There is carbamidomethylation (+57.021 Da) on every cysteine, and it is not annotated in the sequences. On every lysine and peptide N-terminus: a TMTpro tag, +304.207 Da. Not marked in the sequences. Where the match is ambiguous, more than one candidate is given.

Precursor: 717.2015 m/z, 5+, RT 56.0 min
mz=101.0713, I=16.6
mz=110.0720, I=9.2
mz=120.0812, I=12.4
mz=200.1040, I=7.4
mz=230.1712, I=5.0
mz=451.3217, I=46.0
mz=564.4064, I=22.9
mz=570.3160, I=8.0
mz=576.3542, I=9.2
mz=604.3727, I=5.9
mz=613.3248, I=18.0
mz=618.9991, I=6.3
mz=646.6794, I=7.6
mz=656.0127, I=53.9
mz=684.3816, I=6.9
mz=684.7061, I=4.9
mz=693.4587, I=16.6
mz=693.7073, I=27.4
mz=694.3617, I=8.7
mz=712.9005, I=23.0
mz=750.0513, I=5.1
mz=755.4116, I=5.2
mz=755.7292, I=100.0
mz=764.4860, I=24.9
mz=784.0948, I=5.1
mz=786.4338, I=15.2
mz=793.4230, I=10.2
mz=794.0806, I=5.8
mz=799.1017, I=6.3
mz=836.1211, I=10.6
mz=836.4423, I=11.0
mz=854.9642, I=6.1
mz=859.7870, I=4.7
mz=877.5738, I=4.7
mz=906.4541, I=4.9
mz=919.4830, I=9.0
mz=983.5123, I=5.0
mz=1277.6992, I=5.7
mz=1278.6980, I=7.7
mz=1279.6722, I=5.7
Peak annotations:
m/z 451.3217: y1
m/z 564.4064: y2
m/z 764.4860: y4
m/z 877.5738: y5
m/z 576.3542: b5^2
m/z 712.9005: b8^2
m/z 786.4338: b9^2
m/z 854.9642: b10^2
m/z 570.3160: b10^3
m/z 919.4830: b11^2
m/z 613.3248: b11^3
m/z 983.5123: b12^2
m/z 656.0127: b12^3
m/z 693.7073: b13^3
m/z 755.7292: b15^3
m/z 793.4230: b16^3
m/z 859.7870: b18^3
m/z 200.1040: int. QA
m/z 101.0713: Imm-Q
m/z 110.0720: Imm-H
m/z 120.0812: Imm-F
Shortlist:
1) KLEGDASDFHEQIADLQAQIAELK (near certain)
Calculated mass: 3580.9559 Da; Mass error: +4.3 ppm; Share of listed intensity explained: 76%; Cleavages seen: 14 of 23; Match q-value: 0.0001; Observed mass: 3580.971 Da

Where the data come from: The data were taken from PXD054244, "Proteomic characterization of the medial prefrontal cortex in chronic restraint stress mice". Sample from Mus musculus. Sample details: material: medial prefrontal cortex. Enzymatic digestion was performed using trypsin. MS instrument: Orbitrap Fusion Lumos.